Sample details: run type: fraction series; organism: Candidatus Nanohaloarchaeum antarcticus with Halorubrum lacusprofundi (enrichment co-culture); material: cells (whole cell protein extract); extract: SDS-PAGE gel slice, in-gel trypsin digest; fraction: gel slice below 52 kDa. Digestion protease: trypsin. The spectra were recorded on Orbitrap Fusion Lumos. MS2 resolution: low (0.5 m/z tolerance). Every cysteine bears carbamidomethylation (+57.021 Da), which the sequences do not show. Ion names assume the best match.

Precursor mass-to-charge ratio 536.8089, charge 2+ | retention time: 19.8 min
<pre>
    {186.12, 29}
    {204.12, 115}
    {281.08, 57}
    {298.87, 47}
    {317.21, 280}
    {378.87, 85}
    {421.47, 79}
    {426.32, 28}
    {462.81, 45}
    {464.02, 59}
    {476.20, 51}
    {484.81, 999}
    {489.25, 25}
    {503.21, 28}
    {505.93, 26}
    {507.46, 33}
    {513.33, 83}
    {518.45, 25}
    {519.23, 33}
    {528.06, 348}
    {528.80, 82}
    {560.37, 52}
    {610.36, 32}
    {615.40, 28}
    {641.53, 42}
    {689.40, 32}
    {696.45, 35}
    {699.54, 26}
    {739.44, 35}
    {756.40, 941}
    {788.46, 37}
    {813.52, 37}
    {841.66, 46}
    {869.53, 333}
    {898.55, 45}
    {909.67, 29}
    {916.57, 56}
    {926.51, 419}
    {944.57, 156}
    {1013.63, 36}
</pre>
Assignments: 756.40 = b7 | 926.51 = b9 | 528.06 = parent-H2O++ | 869.53 = b8 | 317.21 = y3 | 204.12 = y2 | 378.87 = b7++ | 513.33 = b4 | 916.57 = y9 | 560.37 = y6 | 641.53 = b6 | 788.46 = y8 | 739.44 = b7-NH3 | 689.40 = y7 | 186.12 = y2-H2O | 489.25 = y5
Candidate peptides:
1. RKVEAGDLGK | near certain, 99%
Mods: none
Elemental formula: C45H81N15O15
Calculated monoisotopic mass: 1071.6037 Da
Precursor mass error: -0.4 ppm
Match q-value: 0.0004
Measured neutral mass: 1071.603 Da